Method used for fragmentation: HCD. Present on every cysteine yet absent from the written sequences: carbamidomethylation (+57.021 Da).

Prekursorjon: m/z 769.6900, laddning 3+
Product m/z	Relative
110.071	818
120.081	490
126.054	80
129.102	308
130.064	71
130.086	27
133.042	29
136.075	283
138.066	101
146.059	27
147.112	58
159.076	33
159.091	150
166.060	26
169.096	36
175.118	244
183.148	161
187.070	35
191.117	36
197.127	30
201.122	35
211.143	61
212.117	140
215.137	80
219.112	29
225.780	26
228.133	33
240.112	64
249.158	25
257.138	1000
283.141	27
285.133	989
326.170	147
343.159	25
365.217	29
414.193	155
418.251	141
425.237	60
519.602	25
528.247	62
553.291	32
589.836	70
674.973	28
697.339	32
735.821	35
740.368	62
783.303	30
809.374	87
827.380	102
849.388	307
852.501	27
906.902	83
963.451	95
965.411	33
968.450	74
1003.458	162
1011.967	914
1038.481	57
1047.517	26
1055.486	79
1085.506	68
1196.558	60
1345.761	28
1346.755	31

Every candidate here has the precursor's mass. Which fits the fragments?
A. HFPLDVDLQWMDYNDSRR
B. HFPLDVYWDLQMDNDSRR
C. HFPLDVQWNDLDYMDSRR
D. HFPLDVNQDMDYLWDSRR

Candidate C. Matches (b and y ions) = 8 for A, 8 for B, 13 for C and 8 for D.

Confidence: 99%
Labelled peaks: 175.12 [y(1)], 418.25 [y(3)], 827.38 [y(6)], 414.19 [y(6)++], 1055.49 [y(8)], 528.25 [y(8)++], 735.82 [y(11)++], 849.39 [y(13)++], 906.90 [y(14)++], 963.45 [y(15)++], 1011.97 [y(16)++], 1085.51 [y(17)++], 285.13 [b(2)], 809.37 [y(6)-H2O], 1003.46 [y(16)-NH3++], 257.14 [a(2)], 183.15 [int. PL-CO], 211.14 [int. PL], 228.13 [int. VQ], 326.17 [int. PLD], 343.16 [int. DVQ], 425.24 [int. PLDV], 110.07 [Imm-H], 120.08 [Imm-F], 136.08 [Imm-Y], 159.09 [Imm-W]